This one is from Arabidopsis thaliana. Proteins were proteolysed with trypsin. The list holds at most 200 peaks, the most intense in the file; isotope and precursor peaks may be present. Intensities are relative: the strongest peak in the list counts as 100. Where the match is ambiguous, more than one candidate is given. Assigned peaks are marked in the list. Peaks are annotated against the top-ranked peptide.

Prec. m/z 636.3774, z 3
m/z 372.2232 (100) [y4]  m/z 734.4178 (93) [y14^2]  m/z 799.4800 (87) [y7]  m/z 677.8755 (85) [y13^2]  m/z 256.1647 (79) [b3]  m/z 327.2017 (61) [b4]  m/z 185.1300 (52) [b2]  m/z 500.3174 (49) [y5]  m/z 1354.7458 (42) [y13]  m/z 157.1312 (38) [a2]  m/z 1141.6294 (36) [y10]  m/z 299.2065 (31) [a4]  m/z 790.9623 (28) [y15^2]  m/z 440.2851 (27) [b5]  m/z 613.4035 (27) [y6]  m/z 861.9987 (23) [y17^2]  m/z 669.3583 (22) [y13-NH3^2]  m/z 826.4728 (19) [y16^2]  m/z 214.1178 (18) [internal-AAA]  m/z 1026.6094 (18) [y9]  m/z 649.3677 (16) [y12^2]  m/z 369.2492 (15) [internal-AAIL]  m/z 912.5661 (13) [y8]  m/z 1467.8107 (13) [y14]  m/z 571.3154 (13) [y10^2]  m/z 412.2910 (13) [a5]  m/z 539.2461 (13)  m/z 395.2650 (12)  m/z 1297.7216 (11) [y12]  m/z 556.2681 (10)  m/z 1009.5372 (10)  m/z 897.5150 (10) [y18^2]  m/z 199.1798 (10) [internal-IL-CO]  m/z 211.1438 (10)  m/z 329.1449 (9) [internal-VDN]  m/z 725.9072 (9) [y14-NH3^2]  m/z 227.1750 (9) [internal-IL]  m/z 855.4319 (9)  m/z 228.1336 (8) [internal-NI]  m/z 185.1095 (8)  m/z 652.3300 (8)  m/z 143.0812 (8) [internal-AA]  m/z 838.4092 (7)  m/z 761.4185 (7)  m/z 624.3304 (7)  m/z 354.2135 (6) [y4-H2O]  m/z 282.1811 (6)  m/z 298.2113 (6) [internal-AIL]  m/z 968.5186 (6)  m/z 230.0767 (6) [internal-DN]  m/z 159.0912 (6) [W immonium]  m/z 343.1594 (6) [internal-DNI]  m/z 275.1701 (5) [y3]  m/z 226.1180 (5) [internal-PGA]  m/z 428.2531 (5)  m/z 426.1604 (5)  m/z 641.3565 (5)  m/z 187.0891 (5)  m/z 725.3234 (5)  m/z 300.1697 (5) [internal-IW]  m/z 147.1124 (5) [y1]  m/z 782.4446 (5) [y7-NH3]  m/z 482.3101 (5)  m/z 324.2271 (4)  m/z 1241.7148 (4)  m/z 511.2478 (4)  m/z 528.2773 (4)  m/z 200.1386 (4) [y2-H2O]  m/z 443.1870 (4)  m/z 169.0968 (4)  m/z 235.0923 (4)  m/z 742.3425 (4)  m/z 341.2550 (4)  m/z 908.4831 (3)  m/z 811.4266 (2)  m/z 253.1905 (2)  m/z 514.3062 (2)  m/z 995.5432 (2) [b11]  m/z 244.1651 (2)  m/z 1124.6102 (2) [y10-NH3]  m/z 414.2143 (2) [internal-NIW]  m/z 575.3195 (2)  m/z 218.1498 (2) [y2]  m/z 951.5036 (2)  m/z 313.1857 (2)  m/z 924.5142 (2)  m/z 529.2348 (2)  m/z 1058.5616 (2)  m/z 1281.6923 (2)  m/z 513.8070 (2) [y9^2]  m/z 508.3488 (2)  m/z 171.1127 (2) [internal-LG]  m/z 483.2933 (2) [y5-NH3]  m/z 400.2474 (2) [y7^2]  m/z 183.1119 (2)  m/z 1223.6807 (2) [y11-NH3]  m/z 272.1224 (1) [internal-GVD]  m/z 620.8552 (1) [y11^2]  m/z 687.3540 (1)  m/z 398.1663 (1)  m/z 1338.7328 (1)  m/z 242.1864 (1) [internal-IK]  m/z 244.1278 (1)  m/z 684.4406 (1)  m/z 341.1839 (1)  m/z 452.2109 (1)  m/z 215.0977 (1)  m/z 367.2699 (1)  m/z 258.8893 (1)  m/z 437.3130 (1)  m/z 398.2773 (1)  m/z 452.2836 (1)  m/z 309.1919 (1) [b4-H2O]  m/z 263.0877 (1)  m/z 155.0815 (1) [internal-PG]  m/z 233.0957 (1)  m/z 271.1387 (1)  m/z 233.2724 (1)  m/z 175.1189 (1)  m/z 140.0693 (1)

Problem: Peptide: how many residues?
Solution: Residues: 19.

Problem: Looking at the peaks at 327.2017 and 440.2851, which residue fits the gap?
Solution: A difference of 113.0834 is observed; it matches leucine or isoleucine (L/I), residue mass 113.0841.

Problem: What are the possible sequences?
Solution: LAAAILGGVDNIWIKPGAK [0.99]

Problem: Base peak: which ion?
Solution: m/z: 372.2232 | Ion: y4 | Description: the last 4 residues (PGAK), charge 1+